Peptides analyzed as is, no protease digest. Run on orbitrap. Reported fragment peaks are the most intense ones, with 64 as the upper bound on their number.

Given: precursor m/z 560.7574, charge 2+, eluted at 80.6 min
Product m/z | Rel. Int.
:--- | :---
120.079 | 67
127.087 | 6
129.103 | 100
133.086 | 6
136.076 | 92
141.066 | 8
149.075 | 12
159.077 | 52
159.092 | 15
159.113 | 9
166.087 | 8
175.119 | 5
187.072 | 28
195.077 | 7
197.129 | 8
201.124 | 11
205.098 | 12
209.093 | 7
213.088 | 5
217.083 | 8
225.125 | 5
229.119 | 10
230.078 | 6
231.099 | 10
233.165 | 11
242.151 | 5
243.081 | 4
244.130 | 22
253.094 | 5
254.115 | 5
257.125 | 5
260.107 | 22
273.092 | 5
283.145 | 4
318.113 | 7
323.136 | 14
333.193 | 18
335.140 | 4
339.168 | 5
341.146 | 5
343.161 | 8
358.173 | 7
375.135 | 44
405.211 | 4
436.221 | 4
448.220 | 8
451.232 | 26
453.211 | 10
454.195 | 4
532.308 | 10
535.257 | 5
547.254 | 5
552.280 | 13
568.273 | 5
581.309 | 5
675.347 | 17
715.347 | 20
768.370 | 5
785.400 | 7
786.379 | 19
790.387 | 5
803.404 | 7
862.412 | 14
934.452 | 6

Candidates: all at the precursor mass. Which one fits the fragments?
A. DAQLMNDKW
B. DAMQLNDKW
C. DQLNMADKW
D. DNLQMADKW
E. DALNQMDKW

B

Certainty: almost certain
What each peak is:
a2 159.077
b2 187.072
y6-NH3 786.379
y2 333.193
y5 675.347
immonium W 159.092
y1 205.098
y3 448.220
internal-LND 343.161
y6-H2O 785.400
b3 318.113
y6 803.404
internal-NDK 358.173
y7 934.452